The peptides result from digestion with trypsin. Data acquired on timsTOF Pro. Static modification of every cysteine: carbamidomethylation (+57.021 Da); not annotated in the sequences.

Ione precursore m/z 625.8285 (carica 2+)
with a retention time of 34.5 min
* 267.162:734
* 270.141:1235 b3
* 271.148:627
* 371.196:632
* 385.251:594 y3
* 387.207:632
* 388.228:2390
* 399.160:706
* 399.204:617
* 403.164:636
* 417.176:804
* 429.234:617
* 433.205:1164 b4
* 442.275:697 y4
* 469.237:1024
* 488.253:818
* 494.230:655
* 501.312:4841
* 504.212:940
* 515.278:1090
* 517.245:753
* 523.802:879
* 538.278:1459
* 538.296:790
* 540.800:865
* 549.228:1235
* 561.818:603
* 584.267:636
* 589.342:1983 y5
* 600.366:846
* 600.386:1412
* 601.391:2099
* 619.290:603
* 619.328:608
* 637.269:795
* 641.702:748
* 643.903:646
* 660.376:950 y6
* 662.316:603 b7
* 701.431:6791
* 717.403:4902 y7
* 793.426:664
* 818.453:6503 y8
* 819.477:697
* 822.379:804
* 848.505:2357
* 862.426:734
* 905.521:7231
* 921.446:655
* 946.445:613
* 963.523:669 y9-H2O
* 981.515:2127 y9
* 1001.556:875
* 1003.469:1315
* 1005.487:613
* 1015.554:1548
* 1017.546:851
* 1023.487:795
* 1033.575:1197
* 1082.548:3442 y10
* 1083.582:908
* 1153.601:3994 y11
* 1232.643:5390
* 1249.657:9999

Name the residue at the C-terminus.
That is arginine (R).

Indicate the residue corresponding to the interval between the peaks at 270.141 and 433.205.
A gap of 163.064 fits tyrosine (Y), residue mass 163.063.

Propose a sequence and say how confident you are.
PATYTGAFGPIR - 0.99

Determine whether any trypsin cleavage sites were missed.
There are none.

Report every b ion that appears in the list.
b3, b4 and b7.

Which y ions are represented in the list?
y3, y4, y5, y6, y7, y8, y9, y10 and y11.